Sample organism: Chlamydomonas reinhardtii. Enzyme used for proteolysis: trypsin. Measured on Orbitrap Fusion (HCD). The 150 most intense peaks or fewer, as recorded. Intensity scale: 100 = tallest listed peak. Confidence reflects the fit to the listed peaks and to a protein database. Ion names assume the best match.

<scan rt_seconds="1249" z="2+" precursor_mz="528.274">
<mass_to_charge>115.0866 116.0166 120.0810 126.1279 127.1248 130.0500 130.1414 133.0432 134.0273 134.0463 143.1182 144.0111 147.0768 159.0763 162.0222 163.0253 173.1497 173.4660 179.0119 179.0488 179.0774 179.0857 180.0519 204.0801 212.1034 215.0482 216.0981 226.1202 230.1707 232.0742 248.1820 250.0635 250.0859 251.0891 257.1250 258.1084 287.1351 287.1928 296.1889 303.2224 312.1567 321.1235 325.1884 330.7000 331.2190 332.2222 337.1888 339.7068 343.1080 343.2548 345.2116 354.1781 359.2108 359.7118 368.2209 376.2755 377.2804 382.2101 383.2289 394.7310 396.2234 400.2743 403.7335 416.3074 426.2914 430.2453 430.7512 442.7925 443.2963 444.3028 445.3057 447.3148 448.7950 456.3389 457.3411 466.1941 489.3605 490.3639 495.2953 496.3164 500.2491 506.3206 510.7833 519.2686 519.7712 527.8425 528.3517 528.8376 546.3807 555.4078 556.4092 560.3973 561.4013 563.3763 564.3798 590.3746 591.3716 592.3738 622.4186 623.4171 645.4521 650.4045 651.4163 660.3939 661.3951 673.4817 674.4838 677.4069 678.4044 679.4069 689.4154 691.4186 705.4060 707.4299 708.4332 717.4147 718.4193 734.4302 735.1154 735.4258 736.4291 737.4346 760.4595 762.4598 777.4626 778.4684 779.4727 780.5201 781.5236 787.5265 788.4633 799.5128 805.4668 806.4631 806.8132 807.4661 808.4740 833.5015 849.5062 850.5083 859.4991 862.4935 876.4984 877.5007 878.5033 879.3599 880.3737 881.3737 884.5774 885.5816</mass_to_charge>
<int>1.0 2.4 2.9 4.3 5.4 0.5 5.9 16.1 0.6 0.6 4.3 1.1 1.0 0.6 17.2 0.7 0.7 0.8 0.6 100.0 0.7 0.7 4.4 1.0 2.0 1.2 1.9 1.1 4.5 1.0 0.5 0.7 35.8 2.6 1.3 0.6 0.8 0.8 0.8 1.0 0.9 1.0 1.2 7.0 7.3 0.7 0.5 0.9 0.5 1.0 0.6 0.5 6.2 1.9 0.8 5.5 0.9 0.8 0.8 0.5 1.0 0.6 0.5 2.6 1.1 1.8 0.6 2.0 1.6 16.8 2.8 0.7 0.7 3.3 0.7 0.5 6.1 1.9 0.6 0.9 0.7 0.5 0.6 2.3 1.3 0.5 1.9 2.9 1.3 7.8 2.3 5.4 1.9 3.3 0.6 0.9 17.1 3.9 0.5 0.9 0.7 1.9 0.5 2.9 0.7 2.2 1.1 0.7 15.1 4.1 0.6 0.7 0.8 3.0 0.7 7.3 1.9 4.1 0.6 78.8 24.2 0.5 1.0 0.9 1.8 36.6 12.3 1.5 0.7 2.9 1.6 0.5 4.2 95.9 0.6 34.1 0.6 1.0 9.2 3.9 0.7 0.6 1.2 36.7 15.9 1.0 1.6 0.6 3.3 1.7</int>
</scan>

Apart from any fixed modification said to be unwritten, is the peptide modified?
Yes. Modification list: a TMT 6/10/11-plex tag on the N-terminus and carbamidomethylation on C8.

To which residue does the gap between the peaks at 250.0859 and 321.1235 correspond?
The gap amounts to 71.0376; the matching residue is alanine (A) at residue mass 71.0371.

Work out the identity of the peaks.
120.0810 imm. F
126.1279 tag reporter
127.1248 tag reporter
130.1414 tag reporter
133.0432 imm. C(cam)
134.0463 imm. C(cam) iso1
179.0488 y1
180.0519 y1 iso1
216.0981 int. SGA
230.1707 intact tag
232.0742 y2-H2O
250.0859 y2
251.0891 y2 iso1
287.1351 int. SGAA
303.2224 a1
321.1235 y3
331.2190 b1
332.2222 b1 iso1
416.3074 a2
426.2914 b2-H2O
444.3028 b2
445.3057 b2 iso1
519.2686 prec-H2O++
519.7712 prec-H2O++ iso1
563.3763 a3
564.3798 a3 iso1
591.3716 b3
592.3738 b3 iso1
650.4045 a4
660.3939 b4-H2O
661.3951 b4-H2O iso1
678.4044 b4
679.4069 b4 iso1
707.4299 a5
708.4332 a5 iso1
717.4147 b5-H2O
718.4193 b5-H2O iso1
735.4258 b5
736.4291 b5 iso1
737.4346 b5 iso2
778.4684 a6
779.4727 a6 iso1
806.4631 b6
807.4661 b6 iso1
808.4740 b6 iso2
849.5062 a7
850.5083 a7 iso1
877.5007 b7
878.5033 b7 iso1

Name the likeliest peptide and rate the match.
(+229.16)-TLFSGAAC(+57.02) [0.99]

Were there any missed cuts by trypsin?
There are none.

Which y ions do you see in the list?
y1, y2 and y3.

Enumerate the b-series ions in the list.
b1, b2, b3, b4, b5, b6 and b7.